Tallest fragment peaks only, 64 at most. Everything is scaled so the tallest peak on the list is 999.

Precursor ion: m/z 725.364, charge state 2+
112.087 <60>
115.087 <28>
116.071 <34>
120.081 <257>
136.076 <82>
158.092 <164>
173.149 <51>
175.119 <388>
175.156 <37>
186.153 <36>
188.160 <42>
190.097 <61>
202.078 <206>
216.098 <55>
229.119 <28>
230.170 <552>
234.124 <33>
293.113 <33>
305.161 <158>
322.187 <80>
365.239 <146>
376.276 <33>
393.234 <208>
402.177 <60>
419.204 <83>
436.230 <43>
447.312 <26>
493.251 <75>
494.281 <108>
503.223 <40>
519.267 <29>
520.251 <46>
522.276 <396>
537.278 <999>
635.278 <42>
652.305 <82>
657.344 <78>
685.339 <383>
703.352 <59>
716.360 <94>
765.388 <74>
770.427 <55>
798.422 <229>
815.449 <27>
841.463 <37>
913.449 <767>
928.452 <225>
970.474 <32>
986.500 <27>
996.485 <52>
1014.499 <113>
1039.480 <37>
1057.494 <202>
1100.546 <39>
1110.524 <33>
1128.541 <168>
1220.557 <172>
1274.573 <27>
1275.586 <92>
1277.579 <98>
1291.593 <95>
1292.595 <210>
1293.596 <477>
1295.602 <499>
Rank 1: [+229.1629]-YEYLDTNFR
P(correct): 0.99
Formula: C64[13C]4H97N14[15N]O20 | Bonds covered: 8 of 8 | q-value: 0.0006 | Neutral mass: 1448.713 Da | Residues the ladder does not order: none
Annotated peaks:
imm(R-NH3) 112.087
imm(F) 120.081
imm(Y) 136.076
y1-NH3 158.092
y1 175.119
int TN 216.098
int LD 229.119
intact tag 230.170
int EY 293.113
y2-NH3 305.161
y2 322.187
a1 365.239
b1 393.234
y3-NH3 419.204
y3 436.230
a2 494.281
y4-H2O 519.267
y4-NH3 520.251
b2 522.276
y4 537.278
y5-NH3 635.278
y5 652.305
a3 657.344
b3 685.339
parent-H2O++ 716.360
y6 765.388
a4 770.427
b4 798.422
b5 913.449
y7 928.452
a6 986.500
b6-H2O 996.485
b6 1014.499
y8-H2O 1039.480
y8 1057.494
a7 1100.546
b7-H2O 1110.524
b7 1128.541

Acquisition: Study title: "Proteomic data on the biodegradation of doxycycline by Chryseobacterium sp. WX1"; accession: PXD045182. The biological source of the sample is Chryseobacterium sp. P567. Sample details: strain: WX1; material: cells; time: 24 h; medium: doxycycline degradation medium. Digestion of the proteins employed trypsin. Fragmentation by HCD; spectra measured on Orbitrap Exploris 480.